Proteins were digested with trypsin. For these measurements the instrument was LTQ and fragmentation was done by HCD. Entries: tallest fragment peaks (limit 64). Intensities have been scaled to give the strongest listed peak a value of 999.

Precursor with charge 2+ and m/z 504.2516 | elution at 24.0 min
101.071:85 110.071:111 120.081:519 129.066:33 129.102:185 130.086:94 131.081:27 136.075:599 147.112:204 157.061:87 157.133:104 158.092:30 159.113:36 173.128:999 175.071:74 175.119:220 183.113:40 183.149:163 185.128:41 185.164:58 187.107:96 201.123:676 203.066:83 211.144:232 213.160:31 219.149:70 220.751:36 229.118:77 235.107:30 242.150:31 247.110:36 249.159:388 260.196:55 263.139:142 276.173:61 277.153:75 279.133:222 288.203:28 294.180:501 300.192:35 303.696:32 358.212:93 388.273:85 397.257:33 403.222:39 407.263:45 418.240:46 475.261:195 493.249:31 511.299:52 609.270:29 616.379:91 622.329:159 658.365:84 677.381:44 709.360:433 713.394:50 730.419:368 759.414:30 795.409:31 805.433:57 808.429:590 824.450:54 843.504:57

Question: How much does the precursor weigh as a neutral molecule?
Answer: The expression (m/z − 1.00728) × 2 evaluates to 1006.489 Da.

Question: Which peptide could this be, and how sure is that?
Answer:
* SDFFNHLK [99%]

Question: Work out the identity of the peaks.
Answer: 120.081 is immonium F | 147.112 is y1 | 129.102 is y1-H2O | 110.071 is immonium H | 130.086 is y1-NH3 | 658.365 is y5 | 203.066 is b2 | 175.071 is a2 | 805.433 is y6 | 260.196 is y2 | 511.299 is y4 | 403.222 is y6^2 | 397.257 is y3

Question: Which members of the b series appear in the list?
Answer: b2.

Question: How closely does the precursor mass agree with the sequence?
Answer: The error is +1.4 ppm relative to the theoretical m/z of 504.2509.

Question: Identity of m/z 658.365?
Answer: It is y5 at m/z 658.365: the last 5 residues (FNHLK), charge 1+.